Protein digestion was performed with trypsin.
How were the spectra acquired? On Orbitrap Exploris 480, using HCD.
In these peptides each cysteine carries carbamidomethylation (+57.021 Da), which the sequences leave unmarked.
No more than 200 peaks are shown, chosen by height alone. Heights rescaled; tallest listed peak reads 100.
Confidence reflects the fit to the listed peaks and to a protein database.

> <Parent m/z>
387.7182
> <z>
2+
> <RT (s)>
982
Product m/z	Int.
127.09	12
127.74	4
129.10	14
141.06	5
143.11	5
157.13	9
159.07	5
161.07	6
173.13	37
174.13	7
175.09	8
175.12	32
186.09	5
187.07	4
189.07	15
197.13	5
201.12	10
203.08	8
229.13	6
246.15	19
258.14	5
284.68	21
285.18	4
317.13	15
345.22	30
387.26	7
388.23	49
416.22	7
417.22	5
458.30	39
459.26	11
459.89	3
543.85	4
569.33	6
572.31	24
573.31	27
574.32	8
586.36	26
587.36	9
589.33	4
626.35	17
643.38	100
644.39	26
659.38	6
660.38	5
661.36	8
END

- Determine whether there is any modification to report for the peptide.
  No.

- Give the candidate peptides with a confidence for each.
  {"MGQIVAR": 0.99}

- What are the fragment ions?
  - a2, 161.07
- y1, 175.12
- int. GQ, 186.09
- b2, 189.07
- y2-17, 229.13
- y2, 246.15
- b3, 317.13
- y3, 345.22
- y4, 458.30
- y5-17, 569.33
- y5, 586.36
- y5 M+1, 587.36
- y6-17, 626.35
- y6, 643.38
- y6 M+1, 644.39